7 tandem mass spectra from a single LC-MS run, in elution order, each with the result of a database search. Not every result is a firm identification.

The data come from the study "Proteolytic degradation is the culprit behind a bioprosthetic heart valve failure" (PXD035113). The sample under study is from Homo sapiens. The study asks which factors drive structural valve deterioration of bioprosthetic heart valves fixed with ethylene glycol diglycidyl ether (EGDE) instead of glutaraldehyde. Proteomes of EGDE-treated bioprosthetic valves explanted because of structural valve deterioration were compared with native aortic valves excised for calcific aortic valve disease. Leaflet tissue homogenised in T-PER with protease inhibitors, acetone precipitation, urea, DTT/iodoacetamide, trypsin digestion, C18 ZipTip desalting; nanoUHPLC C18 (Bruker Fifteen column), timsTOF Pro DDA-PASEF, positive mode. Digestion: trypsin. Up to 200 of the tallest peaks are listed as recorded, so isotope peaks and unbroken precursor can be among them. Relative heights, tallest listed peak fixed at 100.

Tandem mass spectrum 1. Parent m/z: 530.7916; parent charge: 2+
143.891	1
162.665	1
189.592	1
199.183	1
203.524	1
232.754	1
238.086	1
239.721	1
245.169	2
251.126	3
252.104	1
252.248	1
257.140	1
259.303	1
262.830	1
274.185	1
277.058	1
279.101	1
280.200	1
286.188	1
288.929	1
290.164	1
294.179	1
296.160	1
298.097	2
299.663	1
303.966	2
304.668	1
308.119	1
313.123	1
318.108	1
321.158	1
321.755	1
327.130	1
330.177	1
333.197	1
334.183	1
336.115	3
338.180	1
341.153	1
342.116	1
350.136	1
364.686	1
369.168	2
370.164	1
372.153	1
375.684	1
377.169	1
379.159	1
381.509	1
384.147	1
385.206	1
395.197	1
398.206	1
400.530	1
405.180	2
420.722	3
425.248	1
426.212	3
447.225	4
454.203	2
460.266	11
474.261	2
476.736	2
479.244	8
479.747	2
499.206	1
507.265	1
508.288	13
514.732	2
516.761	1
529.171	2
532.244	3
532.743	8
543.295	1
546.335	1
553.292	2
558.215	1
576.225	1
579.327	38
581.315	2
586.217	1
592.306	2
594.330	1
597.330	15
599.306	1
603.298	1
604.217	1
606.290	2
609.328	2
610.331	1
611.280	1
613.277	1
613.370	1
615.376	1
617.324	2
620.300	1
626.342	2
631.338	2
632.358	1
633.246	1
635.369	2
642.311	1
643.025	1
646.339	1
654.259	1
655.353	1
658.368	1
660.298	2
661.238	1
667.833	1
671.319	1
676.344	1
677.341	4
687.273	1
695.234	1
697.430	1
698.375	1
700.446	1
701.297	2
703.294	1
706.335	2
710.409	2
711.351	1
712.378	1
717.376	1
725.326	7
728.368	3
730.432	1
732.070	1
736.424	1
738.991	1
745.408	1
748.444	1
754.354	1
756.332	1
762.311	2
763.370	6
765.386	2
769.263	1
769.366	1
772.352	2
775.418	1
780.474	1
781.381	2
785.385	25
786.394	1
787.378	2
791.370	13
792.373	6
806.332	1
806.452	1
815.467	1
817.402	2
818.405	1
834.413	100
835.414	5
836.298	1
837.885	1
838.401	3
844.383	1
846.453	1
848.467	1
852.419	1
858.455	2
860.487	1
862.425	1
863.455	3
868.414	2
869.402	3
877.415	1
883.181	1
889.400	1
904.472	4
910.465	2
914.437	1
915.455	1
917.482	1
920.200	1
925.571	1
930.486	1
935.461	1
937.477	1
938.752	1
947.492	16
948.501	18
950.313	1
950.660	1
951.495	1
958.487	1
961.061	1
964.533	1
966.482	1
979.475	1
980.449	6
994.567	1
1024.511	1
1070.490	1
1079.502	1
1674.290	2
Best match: LLASD(-18.01)AGLYR (0.50); else LLAS(-18.01)DAGLYR (0.35)
The fragments leave the site open.
Protein: Versican core protein (VCAN, P13611)
Neutral mass: 1059.569 Da
Labelled peaks, assuming the first: 338.18 (y2), 508.29 (y4), 579.33 (y5), 290.16 (y5++), 676.34 (y6), 763.37 (y7), 834.41 (y8), 947.49 (y9), 553.29 (b6), 321.16 (y2-NH3), 280.20 (b3-H2O), 592.31 (b7-H2O), 199.18 (a2), 327.13 (internal ASD(-18.01)A), 835.41 (y8 iso1), 948.50 (y9 iso1)

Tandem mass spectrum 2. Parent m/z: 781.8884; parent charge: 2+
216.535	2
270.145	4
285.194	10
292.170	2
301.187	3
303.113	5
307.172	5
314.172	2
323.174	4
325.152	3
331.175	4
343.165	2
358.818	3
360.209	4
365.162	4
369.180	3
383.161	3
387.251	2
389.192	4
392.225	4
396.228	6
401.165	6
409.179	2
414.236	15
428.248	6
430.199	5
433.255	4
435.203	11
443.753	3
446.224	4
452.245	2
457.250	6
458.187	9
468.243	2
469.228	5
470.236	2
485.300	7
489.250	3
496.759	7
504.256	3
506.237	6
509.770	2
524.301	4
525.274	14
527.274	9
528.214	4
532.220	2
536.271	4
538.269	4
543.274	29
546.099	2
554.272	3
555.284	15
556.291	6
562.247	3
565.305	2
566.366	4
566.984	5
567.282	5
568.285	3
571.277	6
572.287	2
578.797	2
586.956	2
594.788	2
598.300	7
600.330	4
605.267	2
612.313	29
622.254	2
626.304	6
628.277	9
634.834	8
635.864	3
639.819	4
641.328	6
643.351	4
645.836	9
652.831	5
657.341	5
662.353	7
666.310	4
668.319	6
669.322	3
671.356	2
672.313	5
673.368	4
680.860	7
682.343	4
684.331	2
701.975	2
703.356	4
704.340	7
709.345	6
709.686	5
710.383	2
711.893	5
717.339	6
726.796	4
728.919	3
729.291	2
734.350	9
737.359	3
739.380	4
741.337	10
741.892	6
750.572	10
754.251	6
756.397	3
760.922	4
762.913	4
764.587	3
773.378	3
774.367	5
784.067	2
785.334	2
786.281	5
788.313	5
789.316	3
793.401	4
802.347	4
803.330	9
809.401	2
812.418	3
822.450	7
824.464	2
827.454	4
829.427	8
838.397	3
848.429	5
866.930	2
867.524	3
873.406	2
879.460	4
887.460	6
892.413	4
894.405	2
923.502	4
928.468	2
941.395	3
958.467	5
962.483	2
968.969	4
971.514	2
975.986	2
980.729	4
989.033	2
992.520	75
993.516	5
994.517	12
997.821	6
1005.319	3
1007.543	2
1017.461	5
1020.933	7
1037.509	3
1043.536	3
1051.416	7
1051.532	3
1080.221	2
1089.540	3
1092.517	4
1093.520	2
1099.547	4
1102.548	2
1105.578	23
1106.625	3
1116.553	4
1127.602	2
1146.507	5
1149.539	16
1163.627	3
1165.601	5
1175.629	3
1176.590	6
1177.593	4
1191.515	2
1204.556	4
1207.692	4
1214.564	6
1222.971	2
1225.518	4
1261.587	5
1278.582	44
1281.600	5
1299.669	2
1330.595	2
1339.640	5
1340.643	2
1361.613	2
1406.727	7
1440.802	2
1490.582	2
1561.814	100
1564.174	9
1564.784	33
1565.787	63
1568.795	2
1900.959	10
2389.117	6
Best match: VK(+57.02)EGMNIVEAMER (0.30); else (+57.02)-VKEGMNIVEAMER (0.10)
The fragments leave the site open.
Neutral mass: 1561.762 Da
Labelled peaks, assuming the first: 435.20 (y3), 506.24 (y4), 734.35 (y6), 1092.52 (y9), 1149.54 (y10), 1278.58 (y11), 285.19 (b2), 414.24 (b3), 829.43 (b7), 396.23 (b3-H2O), 773.38 (prec-NH3++), 1093.52 (y9 iso1)

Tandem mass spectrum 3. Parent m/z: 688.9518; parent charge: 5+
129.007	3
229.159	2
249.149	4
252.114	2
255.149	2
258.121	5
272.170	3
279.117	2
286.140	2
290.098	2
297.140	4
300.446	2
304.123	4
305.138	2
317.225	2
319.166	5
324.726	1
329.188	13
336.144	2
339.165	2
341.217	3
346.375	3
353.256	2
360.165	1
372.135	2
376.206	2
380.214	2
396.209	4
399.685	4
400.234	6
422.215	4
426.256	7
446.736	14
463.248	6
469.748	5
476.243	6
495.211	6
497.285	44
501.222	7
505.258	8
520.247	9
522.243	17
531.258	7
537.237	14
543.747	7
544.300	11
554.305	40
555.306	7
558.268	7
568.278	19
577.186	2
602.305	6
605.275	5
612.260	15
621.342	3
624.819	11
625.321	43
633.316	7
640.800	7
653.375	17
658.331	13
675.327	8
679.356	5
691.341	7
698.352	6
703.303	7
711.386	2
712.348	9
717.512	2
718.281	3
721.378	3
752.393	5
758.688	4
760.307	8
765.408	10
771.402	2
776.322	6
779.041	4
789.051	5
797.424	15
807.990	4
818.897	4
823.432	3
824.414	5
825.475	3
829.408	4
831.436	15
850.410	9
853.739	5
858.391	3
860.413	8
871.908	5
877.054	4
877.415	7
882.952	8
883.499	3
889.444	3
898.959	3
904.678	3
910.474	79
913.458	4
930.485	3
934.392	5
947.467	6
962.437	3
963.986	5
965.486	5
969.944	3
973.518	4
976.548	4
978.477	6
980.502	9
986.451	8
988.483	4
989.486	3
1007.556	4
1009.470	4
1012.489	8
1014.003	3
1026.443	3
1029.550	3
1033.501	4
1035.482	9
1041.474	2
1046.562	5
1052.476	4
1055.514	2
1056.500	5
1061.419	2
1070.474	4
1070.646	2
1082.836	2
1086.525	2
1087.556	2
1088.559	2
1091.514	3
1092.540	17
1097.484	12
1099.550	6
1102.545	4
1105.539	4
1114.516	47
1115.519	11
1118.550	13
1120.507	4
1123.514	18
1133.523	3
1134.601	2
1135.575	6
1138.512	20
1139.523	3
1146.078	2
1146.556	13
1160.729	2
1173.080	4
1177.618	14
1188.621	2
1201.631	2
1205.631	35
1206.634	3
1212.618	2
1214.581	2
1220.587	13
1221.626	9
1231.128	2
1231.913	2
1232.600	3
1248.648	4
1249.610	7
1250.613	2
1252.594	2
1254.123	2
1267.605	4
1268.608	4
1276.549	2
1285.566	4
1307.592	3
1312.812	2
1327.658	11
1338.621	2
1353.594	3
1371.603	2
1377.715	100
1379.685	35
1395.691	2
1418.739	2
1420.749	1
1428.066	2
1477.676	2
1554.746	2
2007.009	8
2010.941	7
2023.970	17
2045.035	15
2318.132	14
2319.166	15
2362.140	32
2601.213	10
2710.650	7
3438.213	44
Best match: GAAGIKGHRGFPGNPGAPGSPGPAGQ(-17.03)QGAIGSPGPAGPR (0.10); else GAAGIKGHRGFPGNPGAPGSPGPAGQQ(-17.03)GAIGSPGPAGPR (0.10); else GAAGIKGHRGFPGN(-17.03)PGAPGSPGPAGQQGAIGSPGPAGPR (0.10)
The fragments leave the site open.
Neutral mass: 3439.723 Da
Labelled peaks, assuming the first: 272.17 (y2), 329.19 (y3), 400.23 (y4), 497.29 (y5), 249.15 (y5++), 554.31 (y6), 2023.97 (y24), 1012.49 (y24++), 1146.56 (y27++), 1268.61 (y29++), 1395.69 (b32++), 255.15 (y2-NH3), 658.33 (y15-NH3++), 818.90 (y19-H2O++), 1188.62 (b13-H2O), 555.31 (y6 iso1)

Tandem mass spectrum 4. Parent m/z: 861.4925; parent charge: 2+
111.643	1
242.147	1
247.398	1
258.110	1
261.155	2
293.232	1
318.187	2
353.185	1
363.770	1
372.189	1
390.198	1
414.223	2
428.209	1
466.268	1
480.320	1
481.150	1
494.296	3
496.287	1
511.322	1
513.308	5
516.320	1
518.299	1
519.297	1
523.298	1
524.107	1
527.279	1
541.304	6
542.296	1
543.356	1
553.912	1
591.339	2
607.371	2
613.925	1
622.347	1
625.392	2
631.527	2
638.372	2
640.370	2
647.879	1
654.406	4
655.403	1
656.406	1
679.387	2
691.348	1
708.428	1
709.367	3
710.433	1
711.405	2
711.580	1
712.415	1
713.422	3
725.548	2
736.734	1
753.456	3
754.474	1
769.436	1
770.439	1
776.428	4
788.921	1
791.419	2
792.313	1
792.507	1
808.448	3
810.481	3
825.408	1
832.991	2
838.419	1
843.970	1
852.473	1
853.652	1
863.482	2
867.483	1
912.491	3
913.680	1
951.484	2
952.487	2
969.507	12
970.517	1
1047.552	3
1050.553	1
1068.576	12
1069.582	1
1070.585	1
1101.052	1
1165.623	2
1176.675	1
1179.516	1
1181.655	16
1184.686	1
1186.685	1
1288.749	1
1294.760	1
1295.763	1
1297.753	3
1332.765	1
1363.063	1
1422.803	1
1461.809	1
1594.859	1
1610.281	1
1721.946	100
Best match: INEAIVAVQAIIAD(+57.02)PK (0.30); else INEAIVAVQAIIADPK(+57.02) (0.05)
The fragments leave the site open.
Neutral mass: 1720.970 Da
Labelled peaks, assuming the first: 713.42 (y6), 591.34 (y11++), 1294.76 (y12), 647.88 (y12++), 428.21 (b4), 541.30 (b5), 640.37 (b6), 711.41 (b7), 810.48 (b8), 523.30 (b5-H2O), 622.35 (b6-H2O), 1288.75 (b13-H2O), 1461.81 (b14-NH3), 513.31 (a5), 712.42 (b7 iso1), 1295.76 (y12 iso1)

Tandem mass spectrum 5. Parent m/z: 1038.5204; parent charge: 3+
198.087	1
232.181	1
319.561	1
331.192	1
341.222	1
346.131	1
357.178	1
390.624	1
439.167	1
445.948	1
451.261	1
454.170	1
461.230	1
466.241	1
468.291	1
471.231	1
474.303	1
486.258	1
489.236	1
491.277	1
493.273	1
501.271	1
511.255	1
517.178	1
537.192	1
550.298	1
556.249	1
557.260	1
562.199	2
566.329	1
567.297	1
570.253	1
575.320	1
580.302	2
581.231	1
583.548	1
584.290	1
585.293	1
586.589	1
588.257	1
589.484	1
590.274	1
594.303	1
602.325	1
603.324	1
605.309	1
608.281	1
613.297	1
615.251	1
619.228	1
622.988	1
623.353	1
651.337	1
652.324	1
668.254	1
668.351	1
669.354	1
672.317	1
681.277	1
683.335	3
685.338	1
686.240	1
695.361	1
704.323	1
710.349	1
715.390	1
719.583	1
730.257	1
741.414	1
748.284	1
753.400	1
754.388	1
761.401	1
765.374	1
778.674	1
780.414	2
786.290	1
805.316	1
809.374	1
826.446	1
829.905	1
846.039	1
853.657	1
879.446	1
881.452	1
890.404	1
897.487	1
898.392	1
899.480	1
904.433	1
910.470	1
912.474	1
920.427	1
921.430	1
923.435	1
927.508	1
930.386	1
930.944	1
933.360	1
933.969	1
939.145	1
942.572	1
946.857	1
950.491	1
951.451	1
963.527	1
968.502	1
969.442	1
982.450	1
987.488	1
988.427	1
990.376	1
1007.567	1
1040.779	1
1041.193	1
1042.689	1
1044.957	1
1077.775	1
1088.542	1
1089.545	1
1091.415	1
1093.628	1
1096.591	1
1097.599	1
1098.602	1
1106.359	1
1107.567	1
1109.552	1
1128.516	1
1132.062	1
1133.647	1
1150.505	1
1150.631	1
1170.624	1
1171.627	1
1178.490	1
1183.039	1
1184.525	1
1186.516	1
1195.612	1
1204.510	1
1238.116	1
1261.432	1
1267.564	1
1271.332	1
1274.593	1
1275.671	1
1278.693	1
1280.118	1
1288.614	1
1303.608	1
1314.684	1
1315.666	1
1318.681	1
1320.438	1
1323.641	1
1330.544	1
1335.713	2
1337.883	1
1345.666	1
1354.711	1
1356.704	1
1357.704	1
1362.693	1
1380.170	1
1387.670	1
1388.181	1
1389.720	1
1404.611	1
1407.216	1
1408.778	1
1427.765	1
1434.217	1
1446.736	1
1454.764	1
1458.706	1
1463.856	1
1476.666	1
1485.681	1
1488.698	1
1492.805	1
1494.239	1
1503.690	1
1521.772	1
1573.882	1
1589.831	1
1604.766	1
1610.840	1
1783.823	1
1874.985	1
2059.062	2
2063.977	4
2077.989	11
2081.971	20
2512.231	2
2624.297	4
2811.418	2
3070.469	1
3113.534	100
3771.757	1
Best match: unidentified
Neutral mass: 3112.539 Da

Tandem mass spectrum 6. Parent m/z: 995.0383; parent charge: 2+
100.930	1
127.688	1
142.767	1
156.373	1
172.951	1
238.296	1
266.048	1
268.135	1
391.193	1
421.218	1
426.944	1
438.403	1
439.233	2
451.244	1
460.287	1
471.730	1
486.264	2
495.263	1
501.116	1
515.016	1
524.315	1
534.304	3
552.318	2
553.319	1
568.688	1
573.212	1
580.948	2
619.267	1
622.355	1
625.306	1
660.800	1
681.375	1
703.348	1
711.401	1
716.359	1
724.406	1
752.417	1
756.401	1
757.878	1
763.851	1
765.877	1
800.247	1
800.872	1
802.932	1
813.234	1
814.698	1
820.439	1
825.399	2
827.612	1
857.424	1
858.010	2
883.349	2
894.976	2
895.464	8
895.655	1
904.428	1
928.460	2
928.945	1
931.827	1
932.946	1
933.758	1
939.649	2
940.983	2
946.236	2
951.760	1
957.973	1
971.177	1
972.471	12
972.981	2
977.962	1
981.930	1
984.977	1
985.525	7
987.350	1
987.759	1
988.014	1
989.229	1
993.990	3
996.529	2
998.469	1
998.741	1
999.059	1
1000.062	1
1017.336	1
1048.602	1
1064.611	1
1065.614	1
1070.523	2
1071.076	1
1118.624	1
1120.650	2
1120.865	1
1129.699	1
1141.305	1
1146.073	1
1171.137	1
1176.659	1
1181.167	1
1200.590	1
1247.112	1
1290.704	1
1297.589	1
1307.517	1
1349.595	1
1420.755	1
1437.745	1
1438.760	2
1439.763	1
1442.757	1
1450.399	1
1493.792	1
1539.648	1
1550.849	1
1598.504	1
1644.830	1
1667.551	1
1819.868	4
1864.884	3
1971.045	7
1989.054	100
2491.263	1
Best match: SLHTLFGDK(+57.02)LC(+57.02)TVATLR (0.20); else SLHTLFGD(+57.02)KLC(+57.02)TVATLR (0.10)
The fragments leave the site open.
Neutral mass: 1988.062 Da
Labelled peaks, assuming the first: 460.29 (y4), 820.44 (y7), 1118.62 (y9), 1290.70 (y11), 1437.75 (y12), 1550.85 (y13), 894.98 (y15++), 439.23 (b4), 552.32 (b5), 756.40 (b7), 421.22 (b4-H2O), 534.30 (b5-H2O), 681.38 (b6-H2O), 524.32 (a5), 1989.05 (prec), 553.32 (b5 iso1)

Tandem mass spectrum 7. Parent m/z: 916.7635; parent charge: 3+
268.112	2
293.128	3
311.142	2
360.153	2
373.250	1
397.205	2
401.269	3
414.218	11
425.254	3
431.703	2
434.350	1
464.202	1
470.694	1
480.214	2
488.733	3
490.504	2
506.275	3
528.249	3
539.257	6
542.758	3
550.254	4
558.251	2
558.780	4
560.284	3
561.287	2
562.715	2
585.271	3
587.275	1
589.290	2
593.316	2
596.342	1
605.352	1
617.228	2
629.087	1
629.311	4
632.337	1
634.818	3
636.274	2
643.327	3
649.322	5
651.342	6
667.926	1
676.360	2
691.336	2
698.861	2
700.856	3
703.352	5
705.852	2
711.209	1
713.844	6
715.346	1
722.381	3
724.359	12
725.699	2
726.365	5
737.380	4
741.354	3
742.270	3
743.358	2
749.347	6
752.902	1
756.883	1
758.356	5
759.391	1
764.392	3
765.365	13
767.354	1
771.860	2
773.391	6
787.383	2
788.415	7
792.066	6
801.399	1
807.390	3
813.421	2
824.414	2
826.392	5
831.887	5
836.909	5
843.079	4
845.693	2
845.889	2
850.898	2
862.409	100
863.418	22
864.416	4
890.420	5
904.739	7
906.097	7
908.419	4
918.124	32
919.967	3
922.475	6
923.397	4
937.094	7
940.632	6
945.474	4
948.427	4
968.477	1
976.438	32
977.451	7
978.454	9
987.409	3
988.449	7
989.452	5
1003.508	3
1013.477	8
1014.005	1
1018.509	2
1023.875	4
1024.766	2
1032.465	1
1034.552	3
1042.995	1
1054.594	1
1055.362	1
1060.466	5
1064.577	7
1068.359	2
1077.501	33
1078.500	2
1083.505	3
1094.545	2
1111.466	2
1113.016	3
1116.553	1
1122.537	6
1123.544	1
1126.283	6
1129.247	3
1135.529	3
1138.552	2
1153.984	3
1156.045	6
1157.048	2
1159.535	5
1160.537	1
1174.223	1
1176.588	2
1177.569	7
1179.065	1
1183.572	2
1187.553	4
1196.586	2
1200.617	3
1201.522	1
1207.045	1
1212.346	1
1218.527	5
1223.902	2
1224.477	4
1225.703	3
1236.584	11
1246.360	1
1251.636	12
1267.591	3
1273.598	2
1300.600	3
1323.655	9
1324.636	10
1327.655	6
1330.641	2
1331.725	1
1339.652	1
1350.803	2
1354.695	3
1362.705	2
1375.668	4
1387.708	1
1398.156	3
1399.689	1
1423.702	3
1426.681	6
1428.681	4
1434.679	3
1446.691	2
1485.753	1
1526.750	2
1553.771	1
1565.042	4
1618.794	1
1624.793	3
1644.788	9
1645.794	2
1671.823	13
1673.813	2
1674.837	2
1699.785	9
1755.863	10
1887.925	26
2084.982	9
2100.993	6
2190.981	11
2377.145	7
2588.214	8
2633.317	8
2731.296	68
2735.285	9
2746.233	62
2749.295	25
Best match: no reliable match
Neutral mass: 2747.269 Da